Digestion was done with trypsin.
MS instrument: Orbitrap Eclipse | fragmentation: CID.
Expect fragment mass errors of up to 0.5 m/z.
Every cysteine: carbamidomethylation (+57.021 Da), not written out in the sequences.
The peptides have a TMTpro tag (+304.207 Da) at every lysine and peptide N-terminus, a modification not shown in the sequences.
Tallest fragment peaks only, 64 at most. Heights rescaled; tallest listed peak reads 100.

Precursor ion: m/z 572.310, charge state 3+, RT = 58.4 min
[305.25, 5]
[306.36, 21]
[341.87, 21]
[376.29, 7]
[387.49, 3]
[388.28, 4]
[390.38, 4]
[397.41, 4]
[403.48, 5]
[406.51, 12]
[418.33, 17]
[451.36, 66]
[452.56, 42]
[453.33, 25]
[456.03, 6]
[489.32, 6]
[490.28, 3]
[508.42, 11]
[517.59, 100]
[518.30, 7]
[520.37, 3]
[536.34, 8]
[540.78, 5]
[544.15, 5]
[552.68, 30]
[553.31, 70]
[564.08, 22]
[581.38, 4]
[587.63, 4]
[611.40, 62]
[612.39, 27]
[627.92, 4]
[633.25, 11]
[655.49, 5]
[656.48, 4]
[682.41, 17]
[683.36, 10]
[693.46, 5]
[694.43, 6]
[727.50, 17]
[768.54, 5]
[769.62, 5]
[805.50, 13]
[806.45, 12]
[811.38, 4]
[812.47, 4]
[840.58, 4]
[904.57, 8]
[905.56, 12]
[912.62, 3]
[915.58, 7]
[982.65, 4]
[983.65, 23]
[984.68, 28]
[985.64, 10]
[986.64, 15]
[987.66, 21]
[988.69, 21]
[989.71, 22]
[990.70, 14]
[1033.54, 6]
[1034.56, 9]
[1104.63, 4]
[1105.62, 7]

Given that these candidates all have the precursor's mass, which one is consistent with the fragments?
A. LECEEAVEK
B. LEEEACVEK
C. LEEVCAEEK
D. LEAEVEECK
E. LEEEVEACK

Answer: E (LEEEVEACK). Tally of matched b and y ions: 2 for A, 5 for B, 4 for C, 5 for D and 14 for E.

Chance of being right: 99%
Ions assigned: y1 (451.36); y2 (611.40); y2²⁺ (306.36); y3 (682.41); y3²⁺ (341.87); y4 (811.38); y4²⁺ (406.51); y5²⁺ (456.03); y6²⁺ (520.37); b1 (418.33); b4 (805.50); b5 (904.57); b6 (1033.54); b6²⁺ (517.59); b7 (1104.63); b7²⁺ (552.68); b8²⁺ (633.25); b6-H2O²⁺ (508.42); a1 (390.38); y2 iso1 (612.39); y3 iso1 (683.36)